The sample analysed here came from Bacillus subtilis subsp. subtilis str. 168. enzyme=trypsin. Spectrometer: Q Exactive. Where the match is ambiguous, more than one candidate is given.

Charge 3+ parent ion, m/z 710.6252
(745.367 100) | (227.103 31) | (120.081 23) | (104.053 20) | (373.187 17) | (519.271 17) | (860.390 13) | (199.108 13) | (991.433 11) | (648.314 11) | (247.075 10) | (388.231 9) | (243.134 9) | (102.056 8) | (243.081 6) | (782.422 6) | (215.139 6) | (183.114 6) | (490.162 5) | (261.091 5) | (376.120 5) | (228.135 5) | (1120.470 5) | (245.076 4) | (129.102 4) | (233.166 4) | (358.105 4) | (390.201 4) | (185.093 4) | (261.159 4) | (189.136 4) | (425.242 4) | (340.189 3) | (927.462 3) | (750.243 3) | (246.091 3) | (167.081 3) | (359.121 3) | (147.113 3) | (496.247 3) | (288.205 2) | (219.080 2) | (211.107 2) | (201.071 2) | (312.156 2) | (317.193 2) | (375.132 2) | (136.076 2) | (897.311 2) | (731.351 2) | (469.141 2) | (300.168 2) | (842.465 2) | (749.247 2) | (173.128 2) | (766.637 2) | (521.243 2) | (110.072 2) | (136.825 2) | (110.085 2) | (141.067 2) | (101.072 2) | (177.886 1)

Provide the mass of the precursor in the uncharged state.
2128.854 Da, calculated as (m/z − 1.00728) × 3.

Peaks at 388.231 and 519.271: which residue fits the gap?
Here the gap is 131.040, a match for methionine (M) with its residue mass of 131.040.

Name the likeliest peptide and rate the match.
MDENMEFLEMDPEMAQR[Methyl] (0.90)

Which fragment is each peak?
y1	189.14
y2	317.19
y3	388.23
y4	519.27
y5	648.31
y6	745.37
y6^2	373.19
y7	860.39
y8	991.43
y9	1120.47
b2	247.08
b3	376.12
b4	490.16
b6	750.24
b7	897.31
y2-17	300.17
b3-18	358.11
a2	219.08
int PE-28	199.11
int LE-28	215.14
int PE	227.10
int FL-28	233.17
int ME-18	243.08
int LE	243.13
int DE	245.08
int NM	246.09
int ME	261.09
int FL	261.16
int DEN	359.12
int ENM	375.13
int EFL	390.20
int MEFL	521.24
Imm-Q	101.07
Imm-E	102.06
Imm-M	104.05
Imm-F	120.08

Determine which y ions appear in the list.
y1, y2, y3, y4, y5, y6, y7, y8 and y9.

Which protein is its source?
Vegetative protein 296 (sufC, P80866), residues 126 to 142.